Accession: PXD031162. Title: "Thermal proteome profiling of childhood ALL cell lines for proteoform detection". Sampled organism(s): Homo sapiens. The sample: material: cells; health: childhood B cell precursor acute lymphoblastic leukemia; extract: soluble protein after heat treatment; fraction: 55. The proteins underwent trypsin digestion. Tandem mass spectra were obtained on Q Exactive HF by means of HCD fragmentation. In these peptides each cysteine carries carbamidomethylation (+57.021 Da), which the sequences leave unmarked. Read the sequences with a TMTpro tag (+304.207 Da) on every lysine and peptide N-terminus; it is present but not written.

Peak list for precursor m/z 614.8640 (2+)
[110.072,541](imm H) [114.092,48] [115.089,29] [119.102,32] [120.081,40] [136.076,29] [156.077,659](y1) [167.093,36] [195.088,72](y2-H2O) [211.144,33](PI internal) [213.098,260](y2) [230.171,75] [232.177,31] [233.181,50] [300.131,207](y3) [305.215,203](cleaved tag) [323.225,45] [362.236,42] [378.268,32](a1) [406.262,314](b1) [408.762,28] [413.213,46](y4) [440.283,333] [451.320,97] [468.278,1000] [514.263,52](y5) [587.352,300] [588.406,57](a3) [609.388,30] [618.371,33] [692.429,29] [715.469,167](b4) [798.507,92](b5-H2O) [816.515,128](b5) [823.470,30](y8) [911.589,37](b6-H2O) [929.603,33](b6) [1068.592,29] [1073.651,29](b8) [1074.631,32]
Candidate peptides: {"TPIVTLSGH": "99%"}
Chemical formula: C49[13C]7H94N12[15N]2O16; Theoretical neutral mass: 1227.7148 Da; Cleavages seen: 6 of 8; Observed mass: 1227.713 Da